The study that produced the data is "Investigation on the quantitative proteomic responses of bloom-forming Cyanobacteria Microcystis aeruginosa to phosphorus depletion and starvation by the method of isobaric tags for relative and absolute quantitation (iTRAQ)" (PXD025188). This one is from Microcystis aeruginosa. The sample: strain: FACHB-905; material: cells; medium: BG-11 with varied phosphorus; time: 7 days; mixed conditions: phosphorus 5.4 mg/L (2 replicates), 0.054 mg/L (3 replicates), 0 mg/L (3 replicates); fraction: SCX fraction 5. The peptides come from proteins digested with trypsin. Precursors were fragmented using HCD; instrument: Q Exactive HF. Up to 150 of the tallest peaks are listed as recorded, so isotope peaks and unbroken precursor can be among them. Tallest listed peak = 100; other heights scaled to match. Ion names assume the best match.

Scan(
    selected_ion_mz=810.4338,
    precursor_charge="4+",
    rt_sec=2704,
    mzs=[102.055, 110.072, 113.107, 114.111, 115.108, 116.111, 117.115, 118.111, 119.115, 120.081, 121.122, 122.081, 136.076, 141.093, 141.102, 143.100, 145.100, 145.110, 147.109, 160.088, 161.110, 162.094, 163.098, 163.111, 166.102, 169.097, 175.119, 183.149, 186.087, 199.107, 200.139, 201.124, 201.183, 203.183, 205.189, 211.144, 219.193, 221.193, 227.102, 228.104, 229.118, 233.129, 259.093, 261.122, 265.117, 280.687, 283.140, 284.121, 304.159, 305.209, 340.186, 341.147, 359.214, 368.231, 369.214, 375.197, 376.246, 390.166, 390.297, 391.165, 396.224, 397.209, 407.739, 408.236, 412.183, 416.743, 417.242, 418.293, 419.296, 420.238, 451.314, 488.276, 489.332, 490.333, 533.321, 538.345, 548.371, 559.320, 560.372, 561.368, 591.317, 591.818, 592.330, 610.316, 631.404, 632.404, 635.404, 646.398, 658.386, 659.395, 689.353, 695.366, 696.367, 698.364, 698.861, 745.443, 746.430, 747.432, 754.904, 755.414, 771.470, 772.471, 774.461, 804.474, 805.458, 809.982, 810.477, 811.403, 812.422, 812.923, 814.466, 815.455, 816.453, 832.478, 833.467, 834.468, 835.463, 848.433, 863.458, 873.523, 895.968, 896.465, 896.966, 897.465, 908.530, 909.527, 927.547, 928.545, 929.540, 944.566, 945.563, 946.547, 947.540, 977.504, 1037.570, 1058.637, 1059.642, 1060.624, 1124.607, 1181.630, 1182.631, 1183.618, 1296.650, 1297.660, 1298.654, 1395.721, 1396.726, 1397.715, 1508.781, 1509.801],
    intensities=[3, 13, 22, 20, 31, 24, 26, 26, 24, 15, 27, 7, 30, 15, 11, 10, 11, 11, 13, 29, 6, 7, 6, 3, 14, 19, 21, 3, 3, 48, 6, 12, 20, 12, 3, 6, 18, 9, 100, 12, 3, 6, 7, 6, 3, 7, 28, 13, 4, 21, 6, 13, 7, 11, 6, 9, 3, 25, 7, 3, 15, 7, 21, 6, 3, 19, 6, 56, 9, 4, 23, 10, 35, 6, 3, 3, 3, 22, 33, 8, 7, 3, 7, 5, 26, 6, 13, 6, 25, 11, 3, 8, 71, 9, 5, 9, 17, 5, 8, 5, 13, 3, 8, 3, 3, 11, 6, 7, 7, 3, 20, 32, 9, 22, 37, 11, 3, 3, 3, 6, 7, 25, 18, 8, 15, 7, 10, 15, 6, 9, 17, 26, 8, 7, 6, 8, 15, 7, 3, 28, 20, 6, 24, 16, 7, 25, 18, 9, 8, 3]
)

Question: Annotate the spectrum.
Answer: 175.119: y1+ +R; 304.159: y2+ +E; 375.197: y3+ +A; 488.276: y4+ +L; 559.320: y5+ +A; 658.386: y6+ +V; 771.470: y7+ +I; 908.530: y8+ +H; 1037.570: y9+ +E; 1124.607: y10+ +S; 1181.630: y11+ +G; 591.317: y11++; 1296.650: y12+ +D; 1395.721: y13+ +V; 698.364: y13++; 1508.781: y14+ +I; 754.904: y14++; 812.422: y15++ +D; 896.465: y17++ +PA; 418.293: b1+ +(+304.21)-I; 489.332: b2+ +A; 560.372: b3+ +A; 631.404: b4+ +A; 745.443: b5+ +N; 832.478: b6+ +S; 945.563: b7+ +I; 1058.637: b8+ +L; 689.353: y13-H2O++; 814.466: b6-H2O+; 815.455: b6-NH3+; 927.547: b7-H2O+; 928.545: b7-NH3+; 390.297: a1+; 284.121: int PAD; 340.186: int LPE; 390.166: int PEY; 397.209: int PADI; 102.055: imm. E; 110.072: imm. H; 136.076: imm. Y; 113.107: tag reporter; 114.111: tag reporter; 115.108: tag reporter; 116.111: tag reporter; 117.115: tag reporter; 118.111: tag reporter; 119.115: tag reporter; 121.122: tag reporter; 419.296: b1+ M+1; 490.333: b2+ M+1; 591.818: y11++ M+1; 632.404: b4+ M+1; 659.395: y6+ M+1; 698.861: y13++ M+1; 772.471: y7+ M+1; 812.923: y15++ M+1; 816.453: b6-NH3+ M+1; 896.966: y17++ M+1; 897.465: y17++ M+2; 909.527: y8+ M+1; 929.540: b7-NH3+ M+1; 1182.631: y11+ M+1; 1297.660: y12+ M+1; 1298.654: y12+ M+2; 1396.726: y13+ M+1

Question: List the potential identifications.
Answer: (+304.21)-IAAANSILPEYPADIVDGSEHIVALAER [secure]

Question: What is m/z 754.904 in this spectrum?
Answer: Assignment for m/z 754.904: y14++, i.e. the last 14 residues (IVDGSEHIVALAER), charge 2+.

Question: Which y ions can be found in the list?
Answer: y1, y2, y3, y4, y5, y6, y7, y8, y9, y10, y11, y12, y13, y14, y15 and y17.

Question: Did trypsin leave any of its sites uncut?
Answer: The peptide contains none.